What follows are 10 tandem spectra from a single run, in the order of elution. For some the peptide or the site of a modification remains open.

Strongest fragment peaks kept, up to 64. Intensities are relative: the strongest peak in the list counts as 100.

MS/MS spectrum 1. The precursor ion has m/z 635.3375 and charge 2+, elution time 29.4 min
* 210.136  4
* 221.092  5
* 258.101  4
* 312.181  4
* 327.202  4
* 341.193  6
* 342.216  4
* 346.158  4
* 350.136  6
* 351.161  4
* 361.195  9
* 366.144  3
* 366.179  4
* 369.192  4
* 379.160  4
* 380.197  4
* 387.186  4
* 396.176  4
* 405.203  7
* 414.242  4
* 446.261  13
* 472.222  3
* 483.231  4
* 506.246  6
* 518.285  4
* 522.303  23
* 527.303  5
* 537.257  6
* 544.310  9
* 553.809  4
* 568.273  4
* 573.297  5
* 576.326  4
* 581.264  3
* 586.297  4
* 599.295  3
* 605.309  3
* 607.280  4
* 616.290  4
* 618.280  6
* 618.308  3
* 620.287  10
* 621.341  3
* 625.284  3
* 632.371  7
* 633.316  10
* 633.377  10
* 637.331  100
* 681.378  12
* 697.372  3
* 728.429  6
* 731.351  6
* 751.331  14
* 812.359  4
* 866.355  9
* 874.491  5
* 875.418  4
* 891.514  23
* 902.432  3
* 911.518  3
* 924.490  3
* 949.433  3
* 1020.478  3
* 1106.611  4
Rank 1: YGGTPIHQQLR
Reliability: 99%
Other contenders: none
Mods: none | Monoisotopic mass: 1268.6626 Da | Backbone bonds with an ion: 4 of 10 | Cleavage: one end was not made by the enzyme
Ion assignments:
- 221.092: b2
- 341.193: y5(2+)
- 379.160: b4
- 446.261: y7(2+)
- 483.231: b9-NH3(2+)
- 553.809: y10(2+)
- 681.378: y5
- 874.491: y7-NH3
- 891.514: y7
- 1106.611: y10

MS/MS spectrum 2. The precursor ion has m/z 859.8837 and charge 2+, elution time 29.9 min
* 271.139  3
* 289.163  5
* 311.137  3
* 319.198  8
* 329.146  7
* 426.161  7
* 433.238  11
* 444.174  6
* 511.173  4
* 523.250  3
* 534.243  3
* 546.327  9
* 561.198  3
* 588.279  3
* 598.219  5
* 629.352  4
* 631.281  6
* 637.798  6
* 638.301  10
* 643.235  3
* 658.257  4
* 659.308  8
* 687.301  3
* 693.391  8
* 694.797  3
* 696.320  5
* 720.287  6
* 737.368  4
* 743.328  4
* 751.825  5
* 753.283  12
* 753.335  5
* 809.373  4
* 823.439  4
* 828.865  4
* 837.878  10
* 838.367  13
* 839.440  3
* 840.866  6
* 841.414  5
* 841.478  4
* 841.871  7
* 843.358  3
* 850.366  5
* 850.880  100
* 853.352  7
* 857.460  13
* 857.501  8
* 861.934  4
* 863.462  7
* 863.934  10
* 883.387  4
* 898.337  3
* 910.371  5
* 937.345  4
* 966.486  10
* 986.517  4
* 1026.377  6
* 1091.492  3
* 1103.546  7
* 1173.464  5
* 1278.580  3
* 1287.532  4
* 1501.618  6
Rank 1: (ac)-TANDGDHGSEFLNTAK
Reliability: 75%
Other contenders: none
Ion assignments:
- 311.137: b3-H2O
- 319.198: y3
- 329.146: b3
- 426.161: b4-H2O
- 433.238: y4
- 444.174: b4
- 546.327: y5
- 598.219: b6-H2O
- 638.301: y12(2+)
- 687.301: y13-NH3(2+)
- 693.391: y6
- 753.283: b7
- 850.880: precursor-H2O(2+)
- 966.486: y9
- 1026.377: b10
- 1103.546: y10
- 1173.464: b11
- 1501.618: b14

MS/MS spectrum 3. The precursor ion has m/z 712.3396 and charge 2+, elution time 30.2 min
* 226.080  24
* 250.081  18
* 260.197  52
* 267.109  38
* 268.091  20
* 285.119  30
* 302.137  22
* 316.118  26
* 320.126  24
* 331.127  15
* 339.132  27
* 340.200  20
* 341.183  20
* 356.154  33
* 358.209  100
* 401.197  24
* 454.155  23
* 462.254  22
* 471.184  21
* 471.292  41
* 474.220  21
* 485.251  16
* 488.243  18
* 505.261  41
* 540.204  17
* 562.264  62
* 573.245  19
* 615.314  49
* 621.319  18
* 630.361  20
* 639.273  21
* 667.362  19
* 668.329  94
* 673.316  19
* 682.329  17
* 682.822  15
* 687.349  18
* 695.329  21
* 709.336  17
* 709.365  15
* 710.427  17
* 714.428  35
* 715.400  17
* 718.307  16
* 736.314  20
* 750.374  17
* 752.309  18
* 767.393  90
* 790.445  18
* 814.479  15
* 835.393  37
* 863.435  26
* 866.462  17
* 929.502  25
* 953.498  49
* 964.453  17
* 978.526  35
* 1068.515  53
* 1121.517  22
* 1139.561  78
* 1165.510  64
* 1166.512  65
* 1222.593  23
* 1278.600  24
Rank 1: (ac)-NQADSVVYQTEK
Reliability: 45%
Other contenders: none
Ion assignments:
- 267.109: b2-H2O
- 268.091: b2-NH3
- 285.119: b2
- 302.137: internal DSV
- 339.132: b3-NH3
- 356.154: b3
- 454.155: b4-NH3
- 471.184: b4
- 505.261: y4
- 540.204: b5-H2O
- 639.273: b6-H2O
- 668.329: y5
- 750.374: y6-NH3
- 767.393: y6
- 866.462: y7
- 953.498: y8
- 1068.515: y9
- 1139.561: y10

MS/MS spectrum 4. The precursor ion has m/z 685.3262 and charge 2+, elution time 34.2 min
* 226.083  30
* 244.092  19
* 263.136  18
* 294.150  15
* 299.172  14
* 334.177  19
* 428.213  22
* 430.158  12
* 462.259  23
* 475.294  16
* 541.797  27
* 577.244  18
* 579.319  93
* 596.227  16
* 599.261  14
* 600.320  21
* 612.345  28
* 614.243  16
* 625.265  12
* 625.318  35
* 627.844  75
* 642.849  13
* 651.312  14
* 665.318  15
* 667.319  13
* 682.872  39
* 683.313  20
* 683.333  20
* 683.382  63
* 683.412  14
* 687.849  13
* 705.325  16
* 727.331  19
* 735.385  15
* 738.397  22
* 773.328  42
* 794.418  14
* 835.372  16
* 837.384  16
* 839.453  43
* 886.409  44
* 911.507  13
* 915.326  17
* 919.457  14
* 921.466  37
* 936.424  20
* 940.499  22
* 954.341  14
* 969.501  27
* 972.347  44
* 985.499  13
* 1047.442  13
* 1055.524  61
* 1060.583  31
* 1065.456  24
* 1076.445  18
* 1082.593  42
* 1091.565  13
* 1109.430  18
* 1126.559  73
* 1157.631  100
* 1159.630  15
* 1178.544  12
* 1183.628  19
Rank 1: (ac)-NSADTTIYSVEK
Reliability: 75%
Other contenders: none
Ion assignments:
- 226.083: b2-H2O
- 244.092: b2
- 430.158: b4
- 462.259: y4
- 614.243: b6-H2O
- 625.318: y5
- 727.331: b7-H2O
- 738.397: y6
- 839.453: y7
- 940.499: y8
- 1055.524: y9
- 1126.559: y10

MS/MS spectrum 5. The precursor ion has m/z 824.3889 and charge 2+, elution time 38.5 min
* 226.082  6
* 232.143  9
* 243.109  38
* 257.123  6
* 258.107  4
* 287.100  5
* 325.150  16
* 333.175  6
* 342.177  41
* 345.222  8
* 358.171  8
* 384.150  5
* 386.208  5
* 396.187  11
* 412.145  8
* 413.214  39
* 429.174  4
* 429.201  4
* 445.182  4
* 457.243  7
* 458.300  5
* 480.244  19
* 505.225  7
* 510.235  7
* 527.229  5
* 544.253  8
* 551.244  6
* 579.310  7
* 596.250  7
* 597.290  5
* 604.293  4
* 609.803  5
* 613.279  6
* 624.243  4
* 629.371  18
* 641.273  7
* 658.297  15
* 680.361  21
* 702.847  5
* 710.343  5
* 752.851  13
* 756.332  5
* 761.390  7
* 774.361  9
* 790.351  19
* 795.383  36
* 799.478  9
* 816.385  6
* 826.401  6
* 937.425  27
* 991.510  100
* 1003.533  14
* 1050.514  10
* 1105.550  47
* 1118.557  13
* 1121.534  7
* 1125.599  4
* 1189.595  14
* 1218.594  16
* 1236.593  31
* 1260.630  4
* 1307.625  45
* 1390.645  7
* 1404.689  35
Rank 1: AANN(deam)GPALFGEVDNEK selected as M+1
Reliability: 80%
Other contenders: AAN(deam)NGPALFGEVDNEK selected as M+1, 5%
Ion assignments (best match):
- 257.123: b3
- 412.145: b5-NH3
- 429.174: b5
- 505.225: y4
- 604.293: y5
- 609.803: y11(2+)
- 710.343: b8
- 752.851: y14(2+)
- 790.351: y7
- 937.425: y8
- 1050.514: y9
- 1121.534: y10
- 1218.594: y11
- 1390.645: y13

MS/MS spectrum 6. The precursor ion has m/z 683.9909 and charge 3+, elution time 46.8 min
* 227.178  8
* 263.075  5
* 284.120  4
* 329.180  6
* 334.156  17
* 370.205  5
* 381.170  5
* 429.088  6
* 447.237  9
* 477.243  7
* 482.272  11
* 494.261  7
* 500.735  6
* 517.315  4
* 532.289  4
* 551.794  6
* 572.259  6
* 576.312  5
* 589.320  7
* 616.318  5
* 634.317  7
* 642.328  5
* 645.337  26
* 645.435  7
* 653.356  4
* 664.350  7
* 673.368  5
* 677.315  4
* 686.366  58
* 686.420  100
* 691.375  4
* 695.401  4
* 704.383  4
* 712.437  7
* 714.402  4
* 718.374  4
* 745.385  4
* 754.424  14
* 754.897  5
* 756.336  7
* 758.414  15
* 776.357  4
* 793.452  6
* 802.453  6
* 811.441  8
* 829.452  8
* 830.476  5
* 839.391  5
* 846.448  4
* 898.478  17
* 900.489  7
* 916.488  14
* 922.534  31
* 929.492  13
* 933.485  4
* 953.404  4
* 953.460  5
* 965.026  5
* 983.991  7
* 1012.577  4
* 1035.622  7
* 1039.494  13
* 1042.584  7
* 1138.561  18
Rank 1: DM(ox)PPGELYSQSAIYIAAAH
Reliability: 90%
Other contenders: none
Mods: oxidation on M2 | Monoisotopic mass: 2048.9513 Da | Backbone bonds with an ion: 7 of 18 | Cleavage: one end was not made by the enzyme
Ion assignments:
- 263.075: b2
- 482.272: y5
- 645.337: y6
- 756.336: b7
- 758.414: y7
- 829.452: y8
- 898.478: y9-H2O
- 916.488: y9

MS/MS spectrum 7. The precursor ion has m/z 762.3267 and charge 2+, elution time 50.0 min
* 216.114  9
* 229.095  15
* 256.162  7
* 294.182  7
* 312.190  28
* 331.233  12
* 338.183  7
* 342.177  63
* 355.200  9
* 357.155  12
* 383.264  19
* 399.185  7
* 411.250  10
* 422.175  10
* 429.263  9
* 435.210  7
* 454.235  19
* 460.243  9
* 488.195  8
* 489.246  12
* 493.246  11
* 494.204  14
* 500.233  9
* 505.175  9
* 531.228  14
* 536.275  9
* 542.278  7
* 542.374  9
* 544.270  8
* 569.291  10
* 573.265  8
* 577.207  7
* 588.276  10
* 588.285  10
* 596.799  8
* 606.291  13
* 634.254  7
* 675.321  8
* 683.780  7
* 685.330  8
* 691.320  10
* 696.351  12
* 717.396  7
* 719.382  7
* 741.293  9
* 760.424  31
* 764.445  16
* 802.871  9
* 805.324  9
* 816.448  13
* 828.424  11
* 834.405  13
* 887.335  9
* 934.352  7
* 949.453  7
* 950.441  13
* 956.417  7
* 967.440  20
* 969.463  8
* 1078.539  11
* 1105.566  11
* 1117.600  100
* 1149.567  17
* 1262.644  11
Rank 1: NNLFTEGGGFM(ox)SSF
Reliability: 80%
Other contenders: none
Ion assignments:
- 229.095: b2
- 342.177: b3
- 489.246: b4
- 573.265: b5-NH3
- 634.254: y5
- 805.324: y8
- 934.352: y9

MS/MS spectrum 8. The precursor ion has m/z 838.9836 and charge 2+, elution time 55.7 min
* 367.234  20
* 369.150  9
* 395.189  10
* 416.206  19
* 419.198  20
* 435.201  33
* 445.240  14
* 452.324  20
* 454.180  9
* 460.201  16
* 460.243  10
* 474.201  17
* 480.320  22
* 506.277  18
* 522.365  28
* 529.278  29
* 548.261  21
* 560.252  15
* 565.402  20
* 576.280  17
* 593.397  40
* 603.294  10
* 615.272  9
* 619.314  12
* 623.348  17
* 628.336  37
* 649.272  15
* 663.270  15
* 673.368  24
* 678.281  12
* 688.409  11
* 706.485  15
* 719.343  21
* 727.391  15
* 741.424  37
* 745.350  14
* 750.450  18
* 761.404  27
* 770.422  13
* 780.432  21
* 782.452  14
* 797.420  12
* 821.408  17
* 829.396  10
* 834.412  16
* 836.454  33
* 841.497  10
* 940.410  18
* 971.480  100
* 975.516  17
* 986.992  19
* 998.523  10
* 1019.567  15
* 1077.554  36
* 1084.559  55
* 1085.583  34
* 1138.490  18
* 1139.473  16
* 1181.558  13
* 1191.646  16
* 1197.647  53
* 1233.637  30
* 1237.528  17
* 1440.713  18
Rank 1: APVVLLIDDLPLAN(deam)GR
Reliability: 80%
Other contenders: none
Ion assignments:
- 367.234: b4
- 452.324: a5
- 480.320: b5
- 522.365: internal PVVLL
- 593.397: b6
- 628.336: y6
- 706.485: b7
- 741.424: y7
- 971.480: y9
- 1084.559: y10
- 1197.647: y11

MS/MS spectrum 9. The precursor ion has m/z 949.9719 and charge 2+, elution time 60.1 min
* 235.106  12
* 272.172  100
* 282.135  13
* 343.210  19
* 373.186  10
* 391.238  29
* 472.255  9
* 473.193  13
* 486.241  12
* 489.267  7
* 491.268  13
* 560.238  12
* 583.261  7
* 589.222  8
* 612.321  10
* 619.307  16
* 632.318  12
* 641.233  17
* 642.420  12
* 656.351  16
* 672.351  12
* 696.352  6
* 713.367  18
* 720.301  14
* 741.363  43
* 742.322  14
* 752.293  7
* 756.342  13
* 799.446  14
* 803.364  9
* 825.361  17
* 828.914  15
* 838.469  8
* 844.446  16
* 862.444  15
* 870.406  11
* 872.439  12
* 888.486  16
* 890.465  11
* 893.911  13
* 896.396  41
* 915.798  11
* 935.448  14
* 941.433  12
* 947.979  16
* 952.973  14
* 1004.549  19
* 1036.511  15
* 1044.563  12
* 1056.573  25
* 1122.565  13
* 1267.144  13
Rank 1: ATVFATDAILAALM(ox)C(triox)APR
Reliability: 40%
Other contenders: none
Ion assignments:
- 272.172: y2
- 343.210: y3
- 472.255: b5-H2O
- 641.233: y5
- 825.361: y7
- 890.465: b9
- 896.396: y8
- 1056.573: b11-H2O
- 1122.565: y10

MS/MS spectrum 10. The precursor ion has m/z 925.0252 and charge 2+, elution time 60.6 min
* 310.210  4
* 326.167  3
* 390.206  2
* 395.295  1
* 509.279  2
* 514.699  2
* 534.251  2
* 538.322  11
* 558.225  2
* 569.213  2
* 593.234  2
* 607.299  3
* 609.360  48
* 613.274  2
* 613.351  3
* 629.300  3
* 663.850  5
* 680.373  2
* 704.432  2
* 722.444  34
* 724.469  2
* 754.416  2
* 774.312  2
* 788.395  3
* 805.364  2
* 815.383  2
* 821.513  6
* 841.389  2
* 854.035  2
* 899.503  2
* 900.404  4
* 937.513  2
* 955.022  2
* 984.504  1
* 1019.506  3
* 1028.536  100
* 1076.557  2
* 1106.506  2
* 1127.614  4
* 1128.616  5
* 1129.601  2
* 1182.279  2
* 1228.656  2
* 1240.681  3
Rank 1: (+26)-LGLIDALVPPGDVLSTSR
Reliability: 40%
Other contenders: none
Ion assignments:
- 310.210: b3
- 538.322: b5
- 609.360: b6
- 704.432: b7-H2O
- 722.444: b7
- 821.513: b8
- 1028.536: y10
- 1127.614: y11
- 1128.616: y11+i
- 1240.681: y12

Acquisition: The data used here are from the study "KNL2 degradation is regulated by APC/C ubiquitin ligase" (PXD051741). Species sampled: Arabidopsis thaliana. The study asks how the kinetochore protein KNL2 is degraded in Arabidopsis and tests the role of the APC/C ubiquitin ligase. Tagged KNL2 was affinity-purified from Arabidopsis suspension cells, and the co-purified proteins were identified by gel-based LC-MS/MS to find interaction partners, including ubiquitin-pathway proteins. Experimental condition: extract: IgG bead affinity purification, in-gel tryptic digest. enzyme=trypsin. MS/MS acquired on maXis.